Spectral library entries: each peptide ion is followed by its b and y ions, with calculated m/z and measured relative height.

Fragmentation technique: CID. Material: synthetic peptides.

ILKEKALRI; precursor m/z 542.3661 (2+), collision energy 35
227.18 : 3 = b2
288.20 : 7 = y2
355.27 : 3 = b3
365.23 : 11 = y6(2+)
398.77 : 1 = b7(2+)
401.29 : 5 = y3
429.28 : 81 = y7(2+)
472.32 : 20 = y4
476.82 : 38 = b8(2+)
484.31 : 16 = b4
485.82 : 100 = y8(2+)
600.42 : 26 = y5
612.41 : 5 = b5
683.45 : 2 = b6
729.46 : 44 = y6
796.53 : 2 = b7
857.56 : 22 = y7

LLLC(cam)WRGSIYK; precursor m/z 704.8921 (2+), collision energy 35
227.18 : 6 = b2
310.18 : 15 = y2
340.26 : 2 = b3
423.26 : 4 = y3
493.77 : 2 = b8(2+)
500.29 : 1 = b4
510.29 : 2 = y4
535.27 : 9 = y8(2+)
567.31 : 8 = y5
591.81 : 65 = y9(2+)
631.84 : 2 = b10(2+)
648.35 : 18 = y10(2+)
686.37 : 100 = b5
723.41 : 6 = y6
842.47 : 9 = b6
899.49 : 2 = b7
909.49 : 18 = y7
986.52 : 12 = b8
1069.52 : 28 = y8
1099.61 : 47 = b9
1182.61 : 25 = y9
1262.67 : 33 = b10

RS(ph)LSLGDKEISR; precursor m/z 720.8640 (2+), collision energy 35
262.15 : 4 = y2
324.11 : 6 = b2
374.20 : 16 = y6(2+)
375.24 : 19 = y3
402.71 : 3 = y7(2+)
405.18 : 2 = b7(2+)
437.19 : 2 = b3
459.26 : 2 = y8(2+)
469.23 : 2 = b8(2+)
502.77 : 1 = y9(2+)
504.28 : 14 = y4
524.22 : 2 = b4
533.75 : 5 = b9(2+)
590.29 : 3 = b10(2+)
632.37 : 100 = y5
633.81 : 32 = b11(2+)
637.31 : 6 = b5
642.81 : 8 = y11(2+)
694.33 : 5 = b6
747.40 : 4 = y6
804.42 : 13 = y7
809.36 : 38 = b7
917.51 : 9 = y8
937.45 : 3 = b8
1004.54 : 6 = y9
1066.49 : 1 = b9
1117.62 : 8 = y10
1179.58 : 4 = b10
1266.61 : 3 = b11
1284.62 : 3 = y11

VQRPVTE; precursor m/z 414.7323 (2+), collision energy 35
148.06 : 26 = y1
228.13 : 32 = b2
249.11 : 54 = y2
290.68 : 2 = b5(2+)
341.21 : 47 = b6(2+)
348.18 : 2 = y3
365.20 : 10 = y6(2+)
384.24 : 53 = b3
445.23 : 50 = y4
481.29 : 1 = b4
580.36 : 68 = b5
601.33 : 100 = y5
681.40 : 67 = b6
729.39 : 19 = y6